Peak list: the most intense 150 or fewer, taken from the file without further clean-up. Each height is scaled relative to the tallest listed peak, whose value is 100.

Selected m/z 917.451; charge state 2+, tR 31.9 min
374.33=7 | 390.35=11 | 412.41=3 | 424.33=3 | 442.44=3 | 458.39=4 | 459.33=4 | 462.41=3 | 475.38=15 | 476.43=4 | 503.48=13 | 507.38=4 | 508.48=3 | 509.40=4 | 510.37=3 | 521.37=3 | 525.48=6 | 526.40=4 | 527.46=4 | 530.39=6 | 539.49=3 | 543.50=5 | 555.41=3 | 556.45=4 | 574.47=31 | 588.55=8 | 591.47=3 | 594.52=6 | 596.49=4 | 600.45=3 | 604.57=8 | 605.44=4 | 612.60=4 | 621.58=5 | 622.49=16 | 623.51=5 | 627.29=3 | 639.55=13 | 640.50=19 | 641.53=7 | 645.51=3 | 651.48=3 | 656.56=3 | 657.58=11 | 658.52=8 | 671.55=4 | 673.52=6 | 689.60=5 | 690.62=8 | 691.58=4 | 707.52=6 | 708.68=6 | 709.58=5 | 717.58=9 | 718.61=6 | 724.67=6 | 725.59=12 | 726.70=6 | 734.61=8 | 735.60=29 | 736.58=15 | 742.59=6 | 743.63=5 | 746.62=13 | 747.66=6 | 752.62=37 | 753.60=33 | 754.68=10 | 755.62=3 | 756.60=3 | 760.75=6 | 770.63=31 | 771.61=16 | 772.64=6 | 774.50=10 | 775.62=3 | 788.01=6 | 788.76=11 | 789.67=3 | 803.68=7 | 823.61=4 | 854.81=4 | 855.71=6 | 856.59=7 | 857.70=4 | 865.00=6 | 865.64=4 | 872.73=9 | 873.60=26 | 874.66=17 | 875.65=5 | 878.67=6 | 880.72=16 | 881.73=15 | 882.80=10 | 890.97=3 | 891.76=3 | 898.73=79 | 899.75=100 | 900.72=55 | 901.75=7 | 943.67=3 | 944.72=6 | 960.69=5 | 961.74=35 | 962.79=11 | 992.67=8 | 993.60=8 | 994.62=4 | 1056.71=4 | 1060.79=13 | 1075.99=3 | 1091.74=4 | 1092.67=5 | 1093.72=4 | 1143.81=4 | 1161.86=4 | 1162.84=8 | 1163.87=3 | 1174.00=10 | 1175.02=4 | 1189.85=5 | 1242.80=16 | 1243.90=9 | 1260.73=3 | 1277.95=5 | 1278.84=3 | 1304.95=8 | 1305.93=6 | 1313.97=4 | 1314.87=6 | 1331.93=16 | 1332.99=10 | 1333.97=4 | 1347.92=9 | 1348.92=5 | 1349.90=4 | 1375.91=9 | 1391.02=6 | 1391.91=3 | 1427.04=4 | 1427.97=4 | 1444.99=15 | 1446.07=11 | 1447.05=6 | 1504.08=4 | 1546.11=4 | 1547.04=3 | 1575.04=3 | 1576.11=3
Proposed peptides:
#1 [+57.0215]-TTAQADEVSNSVALTNR [70%]
Peaks accounted for: 752.62: y14^2, 961.74: y9, 574.47: y5, 873.60: b8, 874.66: y8, 1242.80: b12-H2O, 1331.93: b13, 1444.99: b14, 1060.79: y10, 503.48: y4, 390.35: y3, 1446.07: b14 iso1, 962.79: y9 iso1, 774.50: b7, 1332.99: b13 iso1, 1243.90: b12-H2O iso1, 1375.91: y13, 1304.95: y12, 760.75: y7, 673.52: y6, 530.39: b5, 742.59: y7-H2O, 1305.93: y12 iso1, 960.69: b9, 1189.85: y11, 875.65: y8 iso1, 1056.71: b10-H2O, 459.33: b4, 645.51: b6, 1576.11: y15 iso1, 442.44: b4-NH3, 1260.73: b12, 756.60: b7-H2O, 1575.04: y15, 656.56: y6-NH3, 775.62: b7 iso1

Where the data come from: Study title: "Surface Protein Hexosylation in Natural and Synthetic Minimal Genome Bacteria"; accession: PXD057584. The study covers Mycoplasmoides genitalium G37 and Mycoplasma mycoides subsp. capri str. GM12. Recorded for this sample: strain: JCVI-Syn3A; material: membrane-enriched cell fraction; genotype: synthetic minimal genome; medium: SP4 medium with 3 mg/mL maltose; time: stationary phase; extract: trypsin/Lys-C digest, C18 cleanup. Protease: trypsin. Measurements were performed with LTQ Orbitrap Velos Pro as the instrument. Fragment m/z values are accurate only to about 0.5.